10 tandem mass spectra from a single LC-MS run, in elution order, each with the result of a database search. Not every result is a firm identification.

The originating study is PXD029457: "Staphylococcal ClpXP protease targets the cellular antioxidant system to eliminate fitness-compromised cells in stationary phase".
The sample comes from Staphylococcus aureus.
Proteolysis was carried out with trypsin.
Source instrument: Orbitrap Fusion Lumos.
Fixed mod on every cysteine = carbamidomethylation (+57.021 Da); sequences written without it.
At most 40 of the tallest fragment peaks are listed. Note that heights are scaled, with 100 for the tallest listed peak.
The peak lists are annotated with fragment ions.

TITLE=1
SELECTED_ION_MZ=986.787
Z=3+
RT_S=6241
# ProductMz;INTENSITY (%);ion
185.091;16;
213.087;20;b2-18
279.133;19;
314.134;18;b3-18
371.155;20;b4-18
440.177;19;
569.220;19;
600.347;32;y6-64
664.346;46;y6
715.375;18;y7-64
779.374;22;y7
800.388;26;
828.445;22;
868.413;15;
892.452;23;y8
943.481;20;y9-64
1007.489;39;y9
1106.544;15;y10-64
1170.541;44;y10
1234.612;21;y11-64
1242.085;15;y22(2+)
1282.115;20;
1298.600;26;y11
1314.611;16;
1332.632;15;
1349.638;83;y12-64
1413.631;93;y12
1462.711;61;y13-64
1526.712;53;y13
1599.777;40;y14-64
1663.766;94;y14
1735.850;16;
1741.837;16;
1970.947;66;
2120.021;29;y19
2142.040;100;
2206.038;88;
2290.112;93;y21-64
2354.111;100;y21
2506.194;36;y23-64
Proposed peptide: ETTGSEFSSNLAAHIDQYDIDAM(ox)TGIR 90%
Monoisotopic mass: 2957.3349 Da
Share of listed intensity explained: 69%
Order taken from the database: E1-S5, F7-S8, S9-A13, A22-R27

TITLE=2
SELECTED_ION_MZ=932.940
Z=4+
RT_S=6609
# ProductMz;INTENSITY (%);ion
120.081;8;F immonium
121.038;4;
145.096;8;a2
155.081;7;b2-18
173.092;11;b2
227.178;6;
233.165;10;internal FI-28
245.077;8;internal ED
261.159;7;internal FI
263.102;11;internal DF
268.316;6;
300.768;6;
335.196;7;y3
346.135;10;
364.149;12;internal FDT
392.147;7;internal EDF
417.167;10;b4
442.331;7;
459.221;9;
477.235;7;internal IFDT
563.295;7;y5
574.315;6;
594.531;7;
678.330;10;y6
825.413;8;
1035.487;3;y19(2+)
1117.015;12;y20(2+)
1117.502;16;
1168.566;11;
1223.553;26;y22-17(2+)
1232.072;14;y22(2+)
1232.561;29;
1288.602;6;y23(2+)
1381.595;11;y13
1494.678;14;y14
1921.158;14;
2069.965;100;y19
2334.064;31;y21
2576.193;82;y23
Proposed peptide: ATEDFIFDTILETYPNHQVLGEEGHGHDIDTSK 90%
Monoisotopic mass: 3727.7278 Da
Share of listed intensity explained: 75%
Order taken from the database: A1-T2, E3-D4, F5-I10, P15-V19, G21-H27, I29-D30, T31-K33

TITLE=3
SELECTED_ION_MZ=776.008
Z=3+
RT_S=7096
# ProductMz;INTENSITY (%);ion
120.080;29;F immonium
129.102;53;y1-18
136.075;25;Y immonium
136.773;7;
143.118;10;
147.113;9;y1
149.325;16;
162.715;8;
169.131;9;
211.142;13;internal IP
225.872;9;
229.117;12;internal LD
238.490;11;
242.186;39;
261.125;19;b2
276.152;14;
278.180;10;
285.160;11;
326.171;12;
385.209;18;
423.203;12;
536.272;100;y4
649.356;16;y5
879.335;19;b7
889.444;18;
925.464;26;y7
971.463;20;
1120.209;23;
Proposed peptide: IM(ox)QESCNMLDYFEIPYEK 90%
Monoisotopic mass: 2325.0003 Da
Share of listed intensity explained: 56%
Order taken from the database: I1-M2, Q3-N7, M8-Y11, F12-E13, P15-E17

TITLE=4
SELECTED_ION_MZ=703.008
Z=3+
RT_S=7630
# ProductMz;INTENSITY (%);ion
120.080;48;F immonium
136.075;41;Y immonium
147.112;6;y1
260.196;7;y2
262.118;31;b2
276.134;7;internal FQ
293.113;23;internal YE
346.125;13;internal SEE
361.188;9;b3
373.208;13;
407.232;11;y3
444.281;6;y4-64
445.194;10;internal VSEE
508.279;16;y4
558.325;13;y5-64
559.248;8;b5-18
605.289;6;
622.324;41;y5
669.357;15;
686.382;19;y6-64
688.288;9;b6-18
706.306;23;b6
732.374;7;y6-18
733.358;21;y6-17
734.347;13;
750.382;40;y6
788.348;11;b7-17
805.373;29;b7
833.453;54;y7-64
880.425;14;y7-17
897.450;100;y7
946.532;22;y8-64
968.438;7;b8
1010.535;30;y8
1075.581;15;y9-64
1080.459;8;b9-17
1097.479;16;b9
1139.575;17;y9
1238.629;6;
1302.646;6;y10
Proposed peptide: FNVSEEVYEIFQNTM(ox)LK 99%
Monoisotopic mass: 2105.9980 Da
Share of listed intensity explained: 93%
Order taken from the database: F1-N2, S4-E6

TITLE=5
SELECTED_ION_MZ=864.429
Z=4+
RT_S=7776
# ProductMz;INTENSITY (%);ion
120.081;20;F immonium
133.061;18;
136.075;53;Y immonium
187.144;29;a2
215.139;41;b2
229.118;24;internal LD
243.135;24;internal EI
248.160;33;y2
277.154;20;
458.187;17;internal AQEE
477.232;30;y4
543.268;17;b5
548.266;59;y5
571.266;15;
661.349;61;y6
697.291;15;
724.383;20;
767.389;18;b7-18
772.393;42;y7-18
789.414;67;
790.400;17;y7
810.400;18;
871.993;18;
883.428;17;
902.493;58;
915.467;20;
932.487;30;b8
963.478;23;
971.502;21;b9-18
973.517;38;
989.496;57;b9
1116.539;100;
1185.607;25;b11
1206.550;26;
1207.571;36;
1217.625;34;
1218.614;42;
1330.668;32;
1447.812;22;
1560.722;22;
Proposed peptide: TIAQEEIFGPVM(ox)SVITYNNLDEAIEIANDTK 90%
Monoisotopic mass: 3453.6861 Da
Share of listed intensity explained: 48%
Order taken from the database: T1-I2, A3-E5, E6-F8, P10-V11, M12-I24, N28-D29, T30-K31

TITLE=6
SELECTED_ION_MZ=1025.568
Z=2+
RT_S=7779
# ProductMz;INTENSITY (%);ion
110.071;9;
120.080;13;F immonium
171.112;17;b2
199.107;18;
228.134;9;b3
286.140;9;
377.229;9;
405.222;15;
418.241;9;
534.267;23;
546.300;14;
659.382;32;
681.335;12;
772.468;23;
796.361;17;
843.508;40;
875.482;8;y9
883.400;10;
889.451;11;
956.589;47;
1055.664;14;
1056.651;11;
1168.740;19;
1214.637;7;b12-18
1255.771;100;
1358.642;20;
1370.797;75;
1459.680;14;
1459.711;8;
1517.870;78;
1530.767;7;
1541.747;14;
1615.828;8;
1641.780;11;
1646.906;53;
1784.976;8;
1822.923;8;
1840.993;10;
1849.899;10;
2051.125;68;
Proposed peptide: GLGIINVM(ox)TLFGAGSILTEK 60%

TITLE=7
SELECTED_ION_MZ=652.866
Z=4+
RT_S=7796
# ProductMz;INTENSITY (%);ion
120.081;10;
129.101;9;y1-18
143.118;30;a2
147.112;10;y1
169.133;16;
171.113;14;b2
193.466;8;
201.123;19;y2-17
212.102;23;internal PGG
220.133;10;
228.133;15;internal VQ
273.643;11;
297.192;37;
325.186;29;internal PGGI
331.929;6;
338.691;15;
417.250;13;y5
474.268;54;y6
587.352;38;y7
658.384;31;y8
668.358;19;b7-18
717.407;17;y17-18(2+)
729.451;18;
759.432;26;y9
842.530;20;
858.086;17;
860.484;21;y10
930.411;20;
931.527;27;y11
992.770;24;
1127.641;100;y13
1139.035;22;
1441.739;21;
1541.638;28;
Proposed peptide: GIDSLLSIVQMPGGIPVATTAIGAAGAK 65% or GLDSLLSIVQMPGGIPVATTAIGAAGAK 25%
Leucine and isoleucine cannot be told apart here.

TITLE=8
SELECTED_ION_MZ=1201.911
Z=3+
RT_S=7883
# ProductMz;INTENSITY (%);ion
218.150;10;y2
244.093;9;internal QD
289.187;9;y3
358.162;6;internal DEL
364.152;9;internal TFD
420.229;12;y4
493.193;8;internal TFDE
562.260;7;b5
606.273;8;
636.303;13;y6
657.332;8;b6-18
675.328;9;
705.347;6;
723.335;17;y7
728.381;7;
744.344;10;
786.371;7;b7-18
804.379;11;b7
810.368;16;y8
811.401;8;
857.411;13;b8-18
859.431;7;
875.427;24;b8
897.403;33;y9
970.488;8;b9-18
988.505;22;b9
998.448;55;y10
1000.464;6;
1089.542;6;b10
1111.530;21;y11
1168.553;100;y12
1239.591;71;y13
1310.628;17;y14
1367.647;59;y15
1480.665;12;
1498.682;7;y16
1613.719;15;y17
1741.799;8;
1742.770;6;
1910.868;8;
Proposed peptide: LM(ox)EATLEAITFDELVGIQDMGAAGLTSSSSEMAAK 99%
Monoisotopic mass: 3602.7042 Da
Share of listed intensity explained: 86%
Order taken from the database: L1-T5, L6-E7, F11-Q18, S30-E31, A34-K35

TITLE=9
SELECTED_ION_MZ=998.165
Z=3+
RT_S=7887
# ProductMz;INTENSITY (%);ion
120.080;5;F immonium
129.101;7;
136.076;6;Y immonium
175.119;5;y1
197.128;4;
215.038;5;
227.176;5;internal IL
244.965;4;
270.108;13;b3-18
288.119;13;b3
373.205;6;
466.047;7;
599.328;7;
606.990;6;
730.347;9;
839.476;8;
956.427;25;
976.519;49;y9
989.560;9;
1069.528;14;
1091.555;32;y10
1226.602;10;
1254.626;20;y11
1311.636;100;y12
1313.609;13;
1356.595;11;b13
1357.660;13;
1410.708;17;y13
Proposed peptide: ASEIPESDLADLDILVGYDGGINEAFLR 90%
Monoisotopic mass: 2991.4713 Da
Share of listed intensity explained: 65%
Order taken from the database: A1-E3, I4-D13, G20-L27

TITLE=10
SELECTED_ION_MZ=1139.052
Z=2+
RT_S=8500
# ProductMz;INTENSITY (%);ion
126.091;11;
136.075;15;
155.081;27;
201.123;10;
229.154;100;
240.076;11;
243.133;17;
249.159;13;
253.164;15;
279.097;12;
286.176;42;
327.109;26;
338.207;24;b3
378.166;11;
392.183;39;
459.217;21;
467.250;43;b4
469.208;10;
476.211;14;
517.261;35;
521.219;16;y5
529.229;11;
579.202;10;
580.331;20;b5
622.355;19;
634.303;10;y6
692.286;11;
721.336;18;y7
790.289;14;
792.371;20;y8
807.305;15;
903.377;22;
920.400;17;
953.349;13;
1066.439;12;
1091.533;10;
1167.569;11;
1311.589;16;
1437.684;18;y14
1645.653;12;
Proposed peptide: (pyro)-QLLELMEGNVEFVASLGSDDK 90%
Monoisotopic mass: 2276.0882 Da
Share of listed intensity explained: 21%
Order taken from the database: Q1-L3, M6-E7, G8-V13, G17-K21